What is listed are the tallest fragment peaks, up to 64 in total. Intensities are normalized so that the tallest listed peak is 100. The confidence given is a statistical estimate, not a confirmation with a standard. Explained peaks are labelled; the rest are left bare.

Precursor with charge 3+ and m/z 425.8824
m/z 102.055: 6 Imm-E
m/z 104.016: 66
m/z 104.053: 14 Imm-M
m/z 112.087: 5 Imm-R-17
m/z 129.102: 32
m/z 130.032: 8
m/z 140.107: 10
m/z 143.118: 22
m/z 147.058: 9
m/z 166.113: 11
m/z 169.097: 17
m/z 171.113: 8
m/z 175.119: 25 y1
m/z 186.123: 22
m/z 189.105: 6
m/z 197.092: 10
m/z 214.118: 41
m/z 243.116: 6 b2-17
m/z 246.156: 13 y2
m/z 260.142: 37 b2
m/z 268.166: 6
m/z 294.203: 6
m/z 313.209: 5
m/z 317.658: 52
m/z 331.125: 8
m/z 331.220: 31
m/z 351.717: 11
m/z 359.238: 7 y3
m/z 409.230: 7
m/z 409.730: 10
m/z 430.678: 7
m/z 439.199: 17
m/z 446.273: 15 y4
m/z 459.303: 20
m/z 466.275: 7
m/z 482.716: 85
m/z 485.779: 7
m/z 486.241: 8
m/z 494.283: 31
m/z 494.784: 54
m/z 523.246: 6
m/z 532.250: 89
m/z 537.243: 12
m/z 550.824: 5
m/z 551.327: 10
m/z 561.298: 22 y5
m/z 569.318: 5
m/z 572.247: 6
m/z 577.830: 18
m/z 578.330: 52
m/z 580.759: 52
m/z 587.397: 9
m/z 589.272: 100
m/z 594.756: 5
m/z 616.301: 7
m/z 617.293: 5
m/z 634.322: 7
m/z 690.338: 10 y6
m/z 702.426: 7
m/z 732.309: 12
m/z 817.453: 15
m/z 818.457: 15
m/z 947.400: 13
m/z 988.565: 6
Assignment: MKAGPTEDSIAR
Posterior probability: 90%
Theoretical neutral mass: 1274.6289 Da; Precursor mass error: -2.8 ppm; Share of listed intensity explained: 13%; Bond coverage: 7 of 11; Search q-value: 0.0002; Species: Akkermansia muciniphila; Precursor neutral mass: 1274.625 Da

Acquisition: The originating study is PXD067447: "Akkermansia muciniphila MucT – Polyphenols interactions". The sample is from Akkermansia muciniphila ATCC BAA-835. The study examines how the gut bacterium Akkermansia muciniphila MucT adapts at the proteome level to dietary proanthocyanidins, with attention to iron acquisition and xenosiderophore uptake. Cultures were grown in basal medium with cranberry PACs, grape skin PACs, urolithin A or a vehicle control, in triplicate, and harvested after 12 and 21 hours. Experimental condition: strain: MucT (ATCC BAA-835); material: cells; medium: basal medium; treatment: vehicle control; time: 21 h. Protease: trypsin. Acquisition details: instrument Orbitrap Exploris 480, fragmentation HCD.